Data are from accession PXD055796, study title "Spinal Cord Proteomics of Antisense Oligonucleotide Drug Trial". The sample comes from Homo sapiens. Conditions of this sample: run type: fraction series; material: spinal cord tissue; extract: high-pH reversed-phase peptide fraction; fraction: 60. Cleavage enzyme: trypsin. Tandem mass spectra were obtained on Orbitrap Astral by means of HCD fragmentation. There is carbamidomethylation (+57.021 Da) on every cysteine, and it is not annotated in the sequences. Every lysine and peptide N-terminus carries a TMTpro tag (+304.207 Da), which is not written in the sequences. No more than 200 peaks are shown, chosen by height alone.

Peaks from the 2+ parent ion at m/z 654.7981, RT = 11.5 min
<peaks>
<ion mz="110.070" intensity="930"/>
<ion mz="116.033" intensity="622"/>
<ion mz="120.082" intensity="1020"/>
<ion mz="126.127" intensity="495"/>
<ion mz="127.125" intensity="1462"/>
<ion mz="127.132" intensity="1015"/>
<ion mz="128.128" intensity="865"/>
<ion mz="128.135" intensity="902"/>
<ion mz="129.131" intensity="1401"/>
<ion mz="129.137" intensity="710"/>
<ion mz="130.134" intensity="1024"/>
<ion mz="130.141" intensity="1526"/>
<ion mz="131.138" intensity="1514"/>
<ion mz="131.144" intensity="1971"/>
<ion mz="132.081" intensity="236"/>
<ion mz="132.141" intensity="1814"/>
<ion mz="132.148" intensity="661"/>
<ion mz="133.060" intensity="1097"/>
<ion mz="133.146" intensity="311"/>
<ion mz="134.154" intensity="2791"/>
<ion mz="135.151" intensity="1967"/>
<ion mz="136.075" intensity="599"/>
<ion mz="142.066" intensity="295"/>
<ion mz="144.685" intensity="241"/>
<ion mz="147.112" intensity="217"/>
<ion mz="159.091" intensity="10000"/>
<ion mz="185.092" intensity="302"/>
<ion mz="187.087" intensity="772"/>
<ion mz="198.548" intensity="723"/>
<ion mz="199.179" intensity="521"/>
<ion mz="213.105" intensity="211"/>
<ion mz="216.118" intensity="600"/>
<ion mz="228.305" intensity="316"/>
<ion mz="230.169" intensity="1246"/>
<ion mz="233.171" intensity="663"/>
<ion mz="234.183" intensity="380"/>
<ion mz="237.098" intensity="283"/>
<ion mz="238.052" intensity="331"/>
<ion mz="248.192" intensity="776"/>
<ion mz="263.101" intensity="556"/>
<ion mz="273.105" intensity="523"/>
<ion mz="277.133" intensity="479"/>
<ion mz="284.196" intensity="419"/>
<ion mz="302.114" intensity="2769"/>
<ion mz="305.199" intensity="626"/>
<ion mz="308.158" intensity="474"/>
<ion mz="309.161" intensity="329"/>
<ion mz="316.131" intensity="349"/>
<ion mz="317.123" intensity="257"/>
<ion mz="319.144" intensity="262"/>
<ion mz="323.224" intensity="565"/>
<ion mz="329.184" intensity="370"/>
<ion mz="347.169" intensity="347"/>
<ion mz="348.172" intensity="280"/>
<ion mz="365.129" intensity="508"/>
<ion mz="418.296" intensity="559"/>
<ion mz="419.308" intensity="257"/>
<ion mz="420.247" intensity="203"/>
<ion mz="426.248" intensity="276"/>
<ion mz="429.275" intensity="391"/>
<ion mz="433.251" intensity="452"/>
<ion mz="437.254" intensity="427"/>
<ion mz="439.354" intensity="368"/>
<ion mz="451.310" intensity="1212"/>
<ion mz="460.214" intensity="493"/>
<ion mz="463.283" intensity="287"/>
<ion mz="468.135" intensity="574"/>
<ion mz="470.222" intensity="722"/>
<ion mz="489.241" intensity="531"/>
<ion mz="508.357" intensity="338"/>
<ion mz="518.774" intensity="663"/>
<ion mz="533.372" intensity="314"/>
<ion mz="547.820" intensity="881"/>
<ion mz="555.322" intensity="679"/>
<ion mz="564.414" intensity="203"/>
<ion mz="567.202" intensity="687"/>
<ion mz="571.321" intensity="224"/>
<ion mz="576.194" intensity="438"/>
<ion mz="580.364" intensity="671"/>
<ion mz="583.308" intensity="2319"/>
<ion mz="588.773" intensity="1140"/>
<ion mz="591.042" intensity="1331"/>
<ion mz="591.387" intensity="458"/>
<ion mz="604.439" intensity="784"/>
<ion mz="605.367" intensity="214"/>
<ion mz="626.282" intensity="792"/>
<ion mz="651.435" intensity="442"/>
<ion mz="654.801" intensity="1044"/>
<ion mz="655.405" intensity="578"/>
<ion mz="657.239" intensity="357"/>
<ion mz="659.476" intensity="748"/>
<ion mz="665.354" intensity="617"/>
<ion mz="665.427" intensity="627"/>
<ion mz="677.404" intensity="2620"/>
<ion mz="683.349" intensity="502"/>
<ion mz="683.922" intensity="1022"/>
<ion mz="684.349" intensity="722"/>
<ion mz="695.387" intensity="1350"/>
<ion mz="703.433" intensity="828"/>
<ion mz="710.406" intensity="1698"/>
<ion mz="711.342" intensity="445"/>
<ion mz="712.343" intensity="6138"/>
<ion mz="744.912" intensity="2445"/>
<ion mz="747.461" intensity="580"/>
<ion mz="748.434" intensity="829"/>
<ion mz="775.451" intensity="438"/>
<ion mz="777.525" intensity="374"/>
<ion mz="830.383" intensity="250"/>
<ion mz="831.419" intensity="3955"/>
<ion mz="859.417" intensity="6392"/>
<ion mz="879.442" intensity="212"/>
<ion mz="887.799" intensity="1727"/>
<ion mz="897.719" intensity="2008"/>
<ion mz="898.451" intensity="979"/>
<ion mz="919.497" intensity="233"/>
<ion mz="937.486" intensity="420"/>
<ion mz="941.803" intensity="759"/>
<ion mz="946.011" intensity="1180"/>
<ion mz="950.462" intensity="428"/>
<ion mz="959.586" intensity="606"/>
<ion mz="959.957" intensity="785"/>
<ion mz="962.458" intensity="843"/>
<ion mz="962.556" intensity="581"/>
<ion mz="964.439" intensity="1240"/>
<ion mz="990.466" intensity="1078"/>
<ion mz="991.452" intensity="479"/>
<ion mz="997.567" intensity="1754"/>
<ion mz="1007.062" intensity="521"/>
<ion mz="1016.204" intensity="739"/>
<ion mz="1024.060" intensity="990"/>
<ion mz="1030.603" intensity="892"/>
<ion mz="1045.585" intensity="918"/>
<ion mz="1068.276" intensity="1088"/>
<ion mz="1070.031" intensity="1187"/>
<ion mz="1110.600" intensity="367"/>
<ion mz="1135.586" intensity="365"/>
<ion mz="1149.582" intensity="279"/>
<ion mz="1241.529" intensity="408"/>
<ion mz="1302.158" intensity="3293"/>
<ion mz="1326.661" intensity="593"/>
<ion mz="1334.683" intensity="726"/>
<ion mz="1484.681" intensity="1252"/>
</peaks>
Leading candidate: DYEFMWN
Confidence: 75%
What each peak is:
116.033: y1-NH3
120.082: imm F
126.127: tag reporter
127.125: tag reporter
127.132: tag reporter
128.128: tag reporter
128.135: tag reporter
129.131: tag reporter
129.137: tag reporter
130.134: tag reporter
130.141: tag reporter
131.138: tag reporter
131.144: tag reporter
132.141: tag reporter
132.148: tag reporter
133.146: tag reporter
134.154: tag reporter
135.151: tag reporter
136.075: imm Y
159.091: imm W
302.114: y2-NH3
319.144: y2
420.247: b1
583.308: b2
654.801: precursor 2+
684.349: a3
712.343: b3
831.419: a4
859.417: b4
962.458: a5
990.466: b5